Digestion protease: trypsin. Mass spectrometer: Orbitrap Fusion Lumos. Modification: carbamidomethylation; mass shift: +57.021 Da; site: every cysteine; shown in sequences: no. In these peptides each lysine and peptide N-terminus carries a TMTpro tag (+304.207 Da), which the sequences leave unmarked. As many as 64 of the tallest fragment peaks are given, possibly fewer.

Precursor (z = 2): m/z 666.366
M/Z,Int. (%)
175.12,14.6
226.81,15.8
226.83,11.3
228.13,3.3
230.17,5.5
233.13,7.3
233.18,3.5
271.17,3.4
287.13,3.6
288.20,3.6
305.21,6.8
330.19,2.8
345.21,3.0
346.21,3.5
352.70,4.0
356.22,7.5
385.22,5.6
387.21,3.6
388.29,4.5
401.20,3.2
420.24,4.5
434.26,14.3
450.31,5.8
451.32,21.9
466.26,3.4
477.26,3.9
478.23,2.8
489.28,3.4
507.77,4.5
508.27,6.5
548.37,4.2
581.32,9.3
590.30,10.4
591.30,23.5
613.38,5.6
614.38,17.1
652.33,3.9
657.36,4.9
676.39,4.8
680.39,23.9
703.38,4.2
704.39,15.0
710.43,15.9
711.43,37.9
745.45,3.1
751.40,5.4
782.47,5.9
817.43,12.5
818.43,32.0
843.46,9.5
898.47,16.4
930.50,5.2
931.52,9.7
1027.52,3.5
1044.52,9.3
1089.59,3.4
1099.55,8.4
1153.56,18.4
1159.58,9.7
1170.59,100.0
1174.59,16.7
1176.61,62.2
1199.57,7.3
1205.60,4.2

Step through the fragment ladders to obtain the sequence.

The uncharged mass of the precursor at m/z 666.366 (2+) is 1330.717 Da.

y-ion ladder, read starting at the C-terminus, from H2O plus a proton (19.018):
y1 175.12: +156.10 = R
y2 288.20: +113.08 = L/I
y4 489.28: +201.08 = a gap (could be N + S, in either order)
y5 652.33: +163.05 = Y
y6 751.40: +99.07 = V
y7 898.47: +147.07 = F
Going from the last y ion to the whole peptide (MH+): 433.25 = E with the terminal +304.21

From a start of one proton (1.007), the b ions read from the N-terminal end:
b1 434.26: +433.25 = E with the terminal +304.21
b2 581.32: +147.06 = F
b3 680.39: +99.07 = V
b4 843.46: +163.07 = Y
b5 930.50: +87.04 = S
b6 1044.52: +114.02 = N
Last b -> MH+ - H2O (whole peptide): 269.19 = a gap (could be L/I + R, in either order)

Record: peptide EFVYSNLR, matched; mass 1330.721 Da, calculated. These steps cannot tell L from I.

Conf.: confident, 99%
Fragment annotation:
175.12 y1
271.17 y2-17
288.20 y2
305.21 cleaved tag
385.22 y3-17
434.26 b1
489.28 y4
581.32 b2
652.33 y5
657.36 precursor-18^2
680.39 b3
751.40 y6
843.46 b4
898.47 y7
930.50 b5
1044.52 b6
Likely co-fragmented peptide: DGNLNLTGQAPYK (3+, m/z 667.04): y1 451.32, b2 477.26, b3 591.30, y2 614.38, b4 704.39, y3 711.43, y4 782.47, b5 818.43, b6 931.52, b8 1089.59